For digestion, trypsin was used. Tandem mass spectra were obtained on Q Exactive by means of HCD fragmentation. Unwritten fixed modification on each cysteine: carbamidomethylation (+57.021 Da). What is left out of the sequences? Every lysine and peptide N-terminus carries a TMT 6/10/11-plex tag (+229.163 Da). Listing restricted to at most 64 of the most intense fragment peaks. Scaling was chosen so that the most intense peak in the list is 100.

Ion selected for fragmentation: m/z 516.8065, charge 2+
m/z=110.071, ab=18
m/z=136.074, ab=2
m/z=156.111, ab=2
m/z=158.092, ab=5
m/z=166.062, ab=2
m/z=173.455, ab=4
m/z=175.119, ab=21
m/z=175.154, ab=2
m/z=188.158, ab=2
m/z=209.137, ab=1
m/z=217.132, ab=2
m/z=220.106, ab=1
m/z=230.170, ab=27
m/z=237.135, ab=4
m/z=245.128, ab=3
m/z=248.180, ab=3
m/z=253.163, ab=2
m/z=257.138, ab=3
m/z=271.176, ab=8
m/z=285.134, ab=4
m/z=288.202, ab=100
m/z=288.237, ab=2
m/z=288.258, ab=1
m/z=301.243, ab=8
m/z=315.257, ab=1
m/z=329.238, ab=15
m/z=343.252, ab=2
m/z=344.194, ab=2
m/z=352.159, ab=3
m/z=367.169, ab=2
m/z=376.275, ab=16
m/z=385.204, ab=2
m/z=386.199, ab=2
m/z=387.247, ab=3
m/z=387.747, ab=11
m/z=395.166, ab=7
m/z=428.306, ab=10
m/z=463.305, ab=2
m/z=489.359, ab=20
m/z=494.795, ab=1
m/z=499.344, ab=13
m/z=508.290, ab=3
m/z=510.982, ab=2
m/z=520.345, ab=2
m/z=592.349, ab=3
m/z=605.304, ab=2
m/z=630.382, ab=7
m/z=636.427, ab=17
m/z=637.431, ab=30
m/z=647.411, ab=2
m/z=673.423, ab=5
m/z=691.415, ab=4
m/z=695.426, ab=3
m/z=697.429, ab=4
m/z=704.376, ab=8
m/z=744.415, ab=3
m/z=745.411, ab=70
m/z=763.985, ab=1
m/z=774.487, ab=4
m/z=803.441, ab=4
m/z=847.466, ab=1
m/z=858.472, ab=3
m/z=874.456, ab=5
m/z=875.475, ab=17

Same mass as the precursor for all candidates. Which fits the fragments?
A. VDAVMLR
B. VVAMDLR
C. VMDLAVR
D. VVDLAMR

B. Looking at matched b and y ions, we get 5 for A, 9 for B, 3 for C and 5 for D.

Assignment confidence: 98%
Assigned peaks:
175.12	y1
288.20	y2
605.30	y5
704.38	y6
329.24	b1
428.31	b2
499.34	b3
630.38	b4
745.41	b5
158.09	y1-17
271.18	y2-17
386.20	y3-17
301.24	a1
508.29	parent-17(2+)
230.17	cleaved tag